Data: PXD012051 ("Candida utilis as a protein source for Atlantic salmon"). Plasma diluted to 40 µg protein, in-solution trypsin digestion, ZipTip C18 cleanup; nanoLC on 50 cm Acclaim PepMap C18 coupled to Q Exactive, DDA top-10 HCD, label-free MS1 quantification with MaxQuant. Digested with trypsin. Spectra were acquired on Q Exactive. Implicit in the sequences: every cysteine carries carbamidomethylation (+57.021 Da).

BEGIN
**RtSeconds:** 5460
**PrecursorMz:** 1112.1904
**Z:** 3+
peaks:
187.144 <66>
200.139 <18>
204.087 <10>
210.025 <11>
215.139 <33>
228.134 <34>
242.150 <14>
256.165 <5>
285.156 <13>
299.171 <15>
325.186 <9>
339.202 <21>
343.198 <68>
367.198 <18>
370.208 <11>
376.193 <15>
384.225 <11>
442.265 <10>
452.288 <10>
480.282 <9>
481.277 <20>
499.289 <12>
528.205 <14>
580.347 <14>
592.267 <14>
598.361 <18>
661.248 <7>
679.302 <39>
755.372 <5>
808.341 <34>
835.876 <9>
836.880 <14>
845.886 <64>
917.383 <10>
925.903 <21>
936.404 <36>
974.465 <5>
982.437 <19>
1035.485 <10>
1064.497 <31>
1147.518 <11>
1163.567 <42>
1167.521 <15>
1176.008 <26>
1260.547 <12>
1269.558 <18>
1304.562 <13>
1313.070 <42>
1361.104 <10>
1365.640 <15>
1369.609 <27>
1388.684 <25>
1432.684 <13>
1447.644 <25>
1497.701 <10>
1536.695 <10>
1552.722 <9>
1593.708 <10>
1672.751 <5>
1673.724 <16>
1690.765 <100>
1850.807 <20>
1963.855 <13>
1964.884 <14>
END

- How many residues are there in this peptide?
  31 residues.

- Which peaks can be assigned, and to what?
  187.144 -> a2 | 200.139 -> int QV-CO | 215.139 -> b2 | 228.134 -> int QV | 242.150 -> int IQ | 256.165 -> int VGV | 285.156 -> int QVG | 325.186 -> b3-H2O | 343.198 -> b3 | 376.193 -> y3 | 384.225 -> int QVGV | 442.265 -> b4 | 481.277 -> b5-H2O | 499.289 -> b5 | 528.205 -> int PGGNSD | 580.347 -> b6-H2O | 592.267 -> y5 | 598.361 -> b6 | 679.302 -> y6 | 808.341 -> y7 | 836.880 -> y16-H2O++ | 845.886 -> y16++ | 917.383 -> y17-NH3++ | 925.903 -> y17++ | 936.404 -> y8 | 982.437 -> y18++ | 1064.497 -> y9 | 1147.518 -> y21++ | 1163.567 -> y10 | 1176.008 -> y22++ | 1260.547 -> y23-NH3++ | 1365.640 -> y12 | 1536.695 -> y14 | 1593.708 -> y15 | 1672.751 -> y16-H2O | 1673.724 -> y16-NH3 | 1690.765 -> y16 | 1850.807 -> y17 | 1963.855 -> y18

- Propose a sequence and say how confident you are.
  {"TIQVGVISWGTNDLCPGGNSDVKQESSENSR": "99%"}

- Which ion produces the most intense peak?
  The signal at m/z 1690.765 corresponds to y16, namely the last 16 residues (PGGNSDVKQESSENSR), charge 1+.

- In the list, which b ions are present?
  b2, b3, b4, b5 and b6.